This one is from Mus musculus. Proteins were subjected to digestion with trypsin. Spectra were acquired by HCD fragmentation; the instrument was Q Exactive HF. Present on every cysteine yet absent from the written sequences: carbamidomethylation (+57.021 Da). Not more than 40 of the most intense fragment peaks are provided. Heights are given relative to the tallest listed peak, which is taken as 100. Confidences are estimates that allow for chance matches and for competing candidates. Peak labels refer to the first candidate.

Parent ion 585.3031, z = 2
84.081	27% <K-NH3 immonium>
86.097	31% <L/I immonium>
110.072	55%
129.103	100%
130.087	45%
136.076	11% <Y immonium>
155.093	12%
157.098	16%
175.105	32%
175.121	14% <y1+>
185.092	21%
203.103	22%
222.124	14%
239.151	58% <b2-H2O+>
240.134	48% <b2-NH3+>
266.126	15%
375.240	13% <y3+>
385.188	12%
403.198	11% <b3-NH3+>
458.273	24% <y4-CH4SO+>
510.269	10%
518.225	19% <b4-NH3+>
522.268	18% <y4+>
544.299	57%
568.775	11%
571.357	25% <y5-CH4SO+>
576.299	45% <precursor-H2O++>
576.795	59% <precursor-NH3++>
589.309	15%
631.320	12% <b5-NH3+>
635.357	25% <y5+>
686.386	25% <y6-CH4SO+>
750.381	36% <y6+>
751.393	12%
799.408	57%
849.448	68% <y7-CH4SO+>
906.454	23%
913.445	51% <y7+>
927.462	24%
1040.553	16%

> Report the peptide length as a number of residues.
9 amino acid residues.

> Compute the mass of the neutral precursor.
Neutral mass = 2 × (m/z − 1.00728) = 1168.592 Da.

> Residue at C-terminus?
Arginine (R)

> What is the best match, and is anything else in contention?
QKYDIM(+15.99)TVR (0.99)

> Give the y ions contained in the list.
y1, y3, y4, y5, y6 and y7.

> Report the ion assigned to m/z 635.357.
The identity of the m/z 635.357 peak is y5+: the last 5 residues (IMTVR), charge 1+.

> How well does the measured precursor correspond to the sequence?
By calculation the m/z is 585.3028, which means an error of +0.5 ppm.